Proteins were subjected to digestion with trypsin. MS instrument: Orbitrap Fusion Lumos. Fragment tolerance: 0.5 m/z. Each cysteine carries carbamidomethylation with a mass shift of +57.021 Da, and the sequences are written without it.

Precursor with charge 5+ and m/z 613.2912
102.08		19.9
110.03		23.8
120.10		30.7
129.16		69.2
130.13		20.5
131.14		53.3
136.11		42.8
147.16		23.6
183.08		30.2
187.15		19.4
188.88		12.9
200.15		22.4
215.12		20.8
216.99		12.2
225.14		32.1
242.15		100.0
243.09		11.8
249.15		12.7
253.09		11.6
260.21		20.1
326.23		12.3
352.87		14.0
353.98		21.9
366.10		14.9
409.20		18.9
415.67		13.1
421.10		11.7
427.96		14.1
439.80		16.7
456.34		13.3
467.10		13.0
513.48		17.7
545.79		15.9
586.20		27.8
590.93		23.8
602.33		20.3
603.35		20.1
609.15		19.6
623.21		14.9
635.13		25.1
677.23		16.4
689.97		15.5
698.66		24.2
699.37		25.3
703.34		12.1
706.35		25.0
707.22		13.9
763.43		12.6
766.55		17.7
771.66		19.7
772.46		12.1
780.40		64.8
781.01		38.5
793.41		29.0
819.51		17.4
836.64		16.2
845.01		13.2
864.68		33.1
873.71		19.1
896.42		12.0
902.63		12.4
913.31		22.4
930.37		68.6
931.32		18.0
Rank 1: IQVDTFKQNENGEYTDHLHSASCQIK
How sure: very high, 99%
Also possible: none
Modifications: only the fixed ones
Calculated mass: 3061.4200 Da
Precursor error: -0.1 ppm
Explained intensity: 41%
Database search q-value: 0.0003
Measured neutral mass: 3061.420 Da
Stretches of unproven order: I1-Q2, V3-E10, Y14-D16, H17-H19, A21-Q24
Ions assigned:
102.08		19.9 n/a
110.03		23.8 immonium H
120.10		30.7 immonium F
129.16		69.2 y1-H2O
130.13		20.5 n/a
131.14		53.3 n/a
136.11		42.8 immonium Y
147.16		23.6 y1
183.08		30.2 n/a
187.15		19.4 n/a
188.88		12.9 n/a
200.15		22.4 n/a
215.12		20.8 n/a
216.99		12.2 n/a
225.14		32.1 b2-NH3
242.15		100.0 b2
243.09		11.8 n/a
249.15		12.7 n/a
253.09		11.6 n/a
260.21		20.1 y2
326.23		12.3 n/a
352.87		14.0 n/a
353.98		21.9 n/a
366.10		14.9 n/a
409.20		18.9 n/a
415.67		13.1 n/a
421.10		11.7 n/a
427.96		14.1 n/a
439.80		16.7 n/a
456.34		13.3 n/a
467.10		13.0 n/a
513.48		17.7 n/a
545.79		15.9 n/a
586.20		27.8 n/a
590.93		23.8 y10 2+
602.33		20.3 b10 2+
603.35		20.1 n/a
609.15		19.6 n/a
623.21		14.9 n/a
635.13		25.1 n/a
677.23		16.4 n/a
689.97		15.5 n/a
698.66		24.2 n/a
699.37		25.3 n/a
703.34		12.1 n/a
706.35		25.0 y6
707.22		13.9 y6 iso1
763.43		12.6 n/a
766.55		17.7 n/a
771.66		19.7 n/a
772.46		12.1 n/a
780.40		64.8 y13 2+
781.01		38.5 n/a
793.41		29.0 y7
819.51		17.4 n/a
836.64		16.2 n/a
845.01		13.2 y14 2+
864.68		33.1 n/a
873.71		19.1 y15 2+
896.42		12.0 n/a
902.63		12.4 n/a
913.31		22.4 n/a
930.37		68.6 y8 or y16 2+
931.32		18.0 n/a